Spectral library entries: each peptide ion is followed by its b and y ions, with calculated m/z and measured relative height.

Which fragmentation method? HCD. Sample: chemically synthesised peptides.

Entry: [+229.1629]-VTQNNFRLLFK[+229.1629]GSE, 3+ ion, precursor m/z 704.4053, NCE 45
    148.060=32 y1
    235.092=4 y2
    329.239=100 b1
    430.286=54 b2
    455.266=3 y6²⁺
    545.304=21 b7²⁺
    558.345=48 b3
    589.858=26 y8²⁺
    601.846=6 b8²⁺
    649.372=41 y4
    658.388=3 b9²⁺
    663.393=3 y9²⁺
    672.388=36 b4
    720.414=3 y10²⁺
    731.922=24 b10²⁺
    786.431=42 b5
    796.440=48 y5
    891.989=10 y13²⁺
    909.524=19 y6
    933.499=12 b6
    1022.608=15 y7
    1178.709=5 y8

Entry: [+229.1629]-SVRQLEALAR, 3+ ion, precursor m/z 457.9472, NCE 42
    175.119=100 y1
    246.156=20 y2
    286.690=30 b3²⁺
    317.202=38 b1
    350.719=8 b4²⁺
    359.240=18 y3
    407.261=12 b5²⁺
    416.271=36 b2
    430.277=62 y4
    471.782=100 b6²⁺
    478.785=2 y8²⁺
    507.301=56 b7²⁺
    528.320=5 y9²⁺
    559.320=52 y5
    563.843=19 b8²⁺
    572.372=19 b3
    599.361=9 b9²⁺
    672.404=27 y6
    800.462=15 y7
    942.557=10 b6
    1013.594=8 b7

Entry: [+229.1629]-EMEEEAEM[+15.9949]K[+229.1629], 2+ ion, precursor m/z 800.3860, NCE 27
    359.213=100 b1
    376.276=55 y1
    490.253=47 b2
    523.311=63 y2
    619.296=77 b3
    652.354=25 y3
    723.391=58 y4
    748.339=61 b4
    852.433=38 y5
    877.381=76 b5
    948.418=38 b6
    981.476=47 y6
    1077.461=90 b7
    1110.519=27 y7
    1241.559=44 y8

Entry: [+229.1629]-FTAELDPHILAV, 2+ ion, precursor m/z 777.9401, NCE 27
    377.239=1 b1
    415.292=2 y4
    549.323=1 b3
    552.350=1 y5
    570.798=82 b8²⁺
    627.340=70 b9²⁺
    649.403=54 y6
    678.366=2 b4
    683.882=59 b10²⁺
    719.401=48 b11²⁺
    791.450=3 b5
    906.477=100 b6
    1003.530=3 b7
    1140.589=2 b8

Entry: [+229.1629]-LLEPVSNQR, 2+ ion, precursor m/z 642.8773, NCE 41
    175.119=96 y1
    303.178=11 y2
    343.254=75 b1
    417.220=6 y3
    456.338=46 b2
    504.252=11 y4
    585.381=100 b3
    603.321=3 y5
    700.374=85 y6
    781.502=15 b5
    829.416=14 y7
    868.534=7 b6
    942.500=26 y8
    982.577=3 b7

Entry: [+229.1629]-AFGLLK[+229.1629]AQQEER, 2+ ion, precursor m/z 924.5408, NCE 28
    175.119=77 y1
    301.207=65 b1
    304.162=100 y2
    433.204=12 y3
    448.276=38 b2
    505.297=21 b3
    559.312=10 y7²⁺
    561.263=11 y4
    615.854=7 y8²⁺
    618.381=32 b4
    689.321=10 y5
    700.907=18 y10²⁺
    708.442=10 b9²⁺
    731.465=22 b5
    760.358=35 y6
    772.964=13 b10²⁺
    774.441=35 y11²⁺
    837.485=37 b11²⁺
    1088.723=23 b6
    1117.616=12 y7
    1230.700=14 y8
    1400.806=10 y10
    1544.920=18 b10
    1547.874=14 y11
    1673.963=17 b11

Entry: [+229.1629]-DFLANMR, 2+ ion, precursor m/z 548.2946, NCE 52
    175.119=61 y1
    246.123=3 y4²⁺
    306.159=12 y2
    345.197=100 b1
    491.239=8 y4
    492.266=84 b2
    604.324=4 y5
    605.350=40 b3
    676.387=13 b4
    751.392=13 y6
    790.430=3 b5